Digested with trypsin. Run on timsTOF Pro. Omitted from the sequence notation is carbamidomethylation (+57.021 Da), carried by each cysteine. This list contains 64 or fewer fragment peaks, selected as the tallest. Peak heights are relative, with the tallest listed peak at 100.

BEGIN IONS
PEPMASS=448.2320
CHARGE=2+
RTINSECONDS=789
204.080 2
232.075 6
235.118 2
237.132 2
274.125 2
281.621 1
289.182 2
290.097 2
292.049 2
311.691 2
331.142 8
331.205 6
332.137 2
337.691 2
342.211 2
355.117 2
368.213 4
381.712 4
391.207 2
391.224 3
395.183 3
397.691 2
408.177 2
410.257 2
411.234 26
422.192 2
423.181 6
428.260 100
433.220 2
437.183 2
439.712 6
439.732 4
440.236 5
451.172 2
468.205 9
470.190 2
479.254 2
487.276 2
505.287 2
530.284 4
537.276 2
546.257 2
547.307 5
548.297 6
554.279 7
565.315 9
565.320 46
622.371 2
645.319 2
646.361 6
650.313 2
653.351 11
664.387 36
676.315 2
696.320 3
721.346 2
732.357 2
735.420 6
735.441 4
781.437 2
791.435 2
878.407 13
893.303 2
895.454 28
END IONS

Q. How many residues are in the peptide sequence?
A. 8 residues long.

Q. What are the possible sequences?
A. CAVHPGVR - 99%

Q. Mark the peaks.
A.
331.21 → y(3)
428.26 → y(4)
565.32 → y(5)
664.39 → y(6)
735.42 → y(7)
368.21 → y(7)²⁺
232.08 → b(2)
331.14 → b(3)
468.21 → b(4)
721.35 → b(7)
411.23 → y(4)-NH3
548.30 → y(5)-NH3
274.13 → b(5)-H2O²⁺
204.08 → a(2)
439.71 → prec-NH3²⁺
895.45 → prec
235.12 → internal HP
237.13 → internal VH
391.21 → internal VHPG

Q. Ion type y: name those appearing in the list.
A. y3, y4, y5, y6 and y7.